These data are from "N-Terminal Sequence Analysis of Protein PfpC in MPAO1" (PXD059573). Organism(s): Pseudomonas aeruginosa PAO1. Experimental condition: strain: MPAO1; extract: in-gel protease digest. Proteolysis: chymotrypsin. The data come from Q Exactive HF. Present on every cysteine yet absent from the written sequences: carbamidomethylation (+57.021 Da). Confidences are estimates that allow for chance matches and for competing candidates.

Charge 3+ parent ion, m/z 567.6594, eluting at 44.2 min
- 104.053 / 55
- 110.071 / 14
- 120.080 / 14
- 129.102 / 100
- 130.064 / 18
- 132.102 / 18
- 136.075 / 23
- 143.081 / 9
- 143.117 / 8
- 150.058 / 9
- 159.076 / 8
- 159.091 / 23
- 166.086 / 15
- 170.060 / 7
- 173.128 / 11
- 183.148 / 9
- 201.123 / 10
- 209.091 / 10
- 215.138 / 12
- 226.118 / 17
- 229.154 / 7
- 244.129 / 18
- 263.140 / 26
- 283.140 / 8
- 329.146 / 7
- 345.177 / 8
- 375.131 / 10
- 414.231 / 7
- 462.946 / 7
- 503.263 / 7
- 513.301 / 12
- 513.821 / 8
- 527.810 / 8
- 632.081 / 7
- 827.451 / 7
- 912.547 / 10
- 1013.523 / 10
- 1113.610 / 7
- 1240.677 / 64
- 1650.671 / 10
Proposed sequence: KVADVKTAVAAADVVMI (fairly high, 90%)
Molecular formula: C75H133N19O23S | Share of listed intensity explained: 31% | Source protein: Ketol-acid reductoisomerase (NADP(+)) (ilvC, Q9HVA2) | Species: Pseudomonas aeruginosa | Cleavage: one end was not made by the enzyme
Interpreted peaks: 1240.677: b13, 104.053: imm M, 263.140: y2, 132.102: y1, 513.301: b5, 912.547: b9, 527.810: b11++, 414.231: b4